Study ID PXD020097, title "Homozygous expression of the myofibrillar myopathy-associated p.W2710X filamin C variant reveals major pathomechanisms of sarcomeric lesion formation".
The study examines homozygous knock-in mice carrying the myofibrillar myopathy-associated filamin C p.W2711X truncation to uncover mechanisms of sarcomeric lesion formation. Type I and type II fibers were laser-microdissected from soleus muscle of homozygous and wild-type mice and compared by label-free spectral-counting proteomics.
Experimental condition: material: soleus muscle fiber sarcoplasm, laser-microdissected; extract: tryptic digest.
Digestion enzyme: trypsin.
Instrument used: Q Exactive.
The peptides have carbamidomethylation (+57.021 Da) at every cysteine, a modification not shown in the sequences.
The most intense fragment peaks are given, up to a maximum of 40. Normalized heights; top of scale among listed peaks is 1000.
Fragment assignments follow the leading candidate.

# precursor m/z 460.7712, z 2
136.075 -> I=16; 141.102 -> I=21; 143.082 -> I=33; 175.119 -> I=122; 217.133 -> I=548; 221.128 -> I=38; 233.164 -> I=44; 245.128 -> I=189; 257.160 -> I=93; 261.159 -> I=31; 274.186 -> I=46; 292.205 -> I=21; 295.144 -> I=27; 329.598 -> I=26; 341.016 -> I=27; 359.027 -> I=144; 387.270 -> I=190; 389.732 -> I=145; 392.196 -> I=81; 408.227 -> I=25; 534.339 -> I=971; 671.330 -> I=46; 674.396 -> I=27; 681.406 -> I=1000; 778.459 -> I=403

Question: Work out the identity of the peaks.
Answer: 175.119: y1+; 274.186: y2+; 387.270: y3+; 534.339: y4+; 681.406: y5+; 778.459: y6+; 389.732: y6++; 143.082: b2+; 257.160: y2-NH3+; 217.133: int(PF-CO); 233.164: int(FI-CO); 245.128: int(PF); 261.159: int(FI); 295.144: int(FF); 392.196: int(PFF); 408.227: int(FFI)

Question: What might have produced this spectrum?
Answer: AAPFFIVR (prob. 0.99)

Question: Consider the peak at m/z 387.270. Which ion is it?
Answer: For m/z 387.270, the assignment is y3+: the last 3 residues (IVR), charge 1+.

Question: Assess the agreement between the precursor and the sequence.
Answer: Against the calculated m/z of 460.7713, the error is -0.1 ppm.